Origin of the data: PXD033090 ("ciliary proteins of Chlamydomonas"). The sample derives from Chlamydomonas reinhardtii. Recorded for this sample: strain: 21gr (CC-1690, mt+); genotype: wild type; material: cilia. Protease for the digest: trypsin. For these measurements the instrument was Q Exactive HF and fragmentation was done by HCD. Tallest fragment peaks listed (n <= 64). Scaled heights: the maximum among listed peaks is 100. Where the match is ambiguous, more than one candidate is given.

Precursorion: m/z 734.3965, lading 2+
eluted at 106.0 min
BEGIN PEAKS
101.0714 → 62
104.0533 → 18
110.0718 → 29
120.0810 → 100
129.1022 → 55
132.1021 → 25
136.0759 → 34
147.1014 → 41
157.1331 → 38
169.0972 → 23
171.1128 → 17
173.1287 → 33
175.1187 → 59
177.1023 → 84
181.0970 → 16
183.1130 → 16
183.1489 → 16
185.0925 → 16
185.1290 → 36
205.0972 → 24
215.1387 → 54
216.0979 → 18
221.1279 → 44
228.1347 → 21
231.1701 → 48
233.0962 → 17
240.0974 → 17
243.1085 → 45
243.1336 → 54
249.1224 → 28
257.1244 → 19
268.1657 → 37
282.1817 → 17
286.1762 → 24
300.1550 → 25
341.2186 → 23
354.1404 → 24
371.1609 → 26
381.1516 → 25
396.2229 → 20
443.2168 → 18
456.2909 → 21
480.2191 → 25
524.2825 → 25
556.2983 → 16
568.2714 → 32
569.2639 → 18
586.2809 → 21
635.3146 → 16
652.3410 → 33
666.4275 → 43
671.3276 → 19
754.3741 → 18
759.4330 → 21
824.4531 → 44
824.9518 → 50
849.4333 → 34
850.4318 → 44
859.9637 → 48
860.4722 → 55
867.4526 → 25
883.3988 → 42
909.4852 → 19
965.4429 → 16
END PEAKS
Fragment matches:
101.0714	Imm-Q
243.1336	b2
215.1387	a2
231.1701	y2
850.4318	b9-NH3
849.4333	b9-H2O
568.2714	b6-H2O
867.4526	b9
132.1021	y1
300.1550	b3
341.2186	y3-H2O
586.2809	b6
754.3741	b8
569.2639	b6-NH3
Sequences that fit:
1) IEGANTPALNQQVL (prob. 99%)
Molecular formula: C63H106N18O22
Intensity explained: 24%
Protein: Dynein 16 kDa light chain, flagellar outer arm (Q39592)
Location: 99-112
Taxon: Chlamydomonas reinhardtii
Specificity: one end was not made by the enzyme
Stretches of unproven order: I1-E2, A4-T6, P7-A8, N10-Q12